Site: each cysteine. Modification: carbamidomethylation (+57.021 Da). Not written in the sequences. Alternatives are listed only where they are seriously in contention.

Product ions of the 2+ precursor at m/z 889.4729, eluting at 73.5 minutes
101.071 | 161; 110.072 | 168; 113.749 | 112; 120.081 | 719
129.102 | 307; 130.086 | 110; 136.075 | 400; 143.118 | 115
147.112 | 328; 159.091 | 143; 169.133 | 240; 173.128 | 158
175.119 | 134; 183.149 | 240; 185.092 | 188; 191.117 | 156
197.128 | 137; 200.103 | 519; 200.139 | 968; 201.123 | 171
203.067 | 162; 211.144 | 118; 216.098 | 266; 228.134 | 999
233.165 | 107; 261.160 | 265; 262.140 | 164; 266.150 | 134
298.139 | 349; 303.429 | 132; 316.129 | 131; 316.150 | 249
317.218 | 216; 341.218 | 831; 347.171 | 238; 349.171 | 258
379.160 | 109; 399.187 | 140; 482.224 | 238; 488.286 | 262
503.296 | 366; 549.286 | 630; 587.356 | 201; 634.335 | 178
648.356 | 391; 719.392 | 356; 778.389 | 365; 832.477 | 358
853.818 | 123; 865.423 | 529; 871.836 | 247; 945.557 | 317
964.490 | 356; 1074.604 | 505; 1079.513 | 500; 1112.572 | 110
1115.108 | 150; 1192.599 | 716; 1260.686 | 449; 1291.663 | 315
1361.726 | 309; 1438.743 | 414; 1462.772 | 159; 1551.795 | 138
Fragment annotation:
549.29  y5
1074.60  y10
1260.69  y11
648.36  y6
832.48  y8
719.39  y7
298.14  b3-18
147.11  y1
945.56  y9
1361.73  y12
129.10  y1-18
349.17  y3
316.15  b3
262.14  y2
203.07  b2
1462.77  y13
159.09  immonium W
399.19  b4-18
130.09  y1-17
1112.57  b10-18
ID: DSITTWEILAVSLSDK
Estimated probability: 0.90
Modified residues: none; Matched intensity: 30%; Cleavages seen: 13 of 15; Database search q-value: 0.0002; Species: Bos taurus; Measured neutral mass: 1776.931 Da; Order not shown by the fragments: D1-S2, S12-L13
Probably mixed in: NILFVIDVSGSMWGIK/2 at m/z 889.98, with b2 228.13, y3 317.22, b3 341.22, b4 488.29, y4 503.30, b5 587.36, y5 634.34, y7 778.39, y8 865.42, y9 964.49, y10 1079.51, y11 1192.60, y12 1291.66, y13 1438.74

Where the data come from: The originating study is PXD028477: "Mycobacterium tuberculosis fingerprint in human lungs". Species listed for the study: Homo sapiens and Mycobacterium tuberculosis H37Rv. Conditions of this sample: material: exhaled breath condensate; extract: total protein, trypsin digest. Proteolytic enzyme: trypsin. Spectra were acquired on Q Exactive HF-X.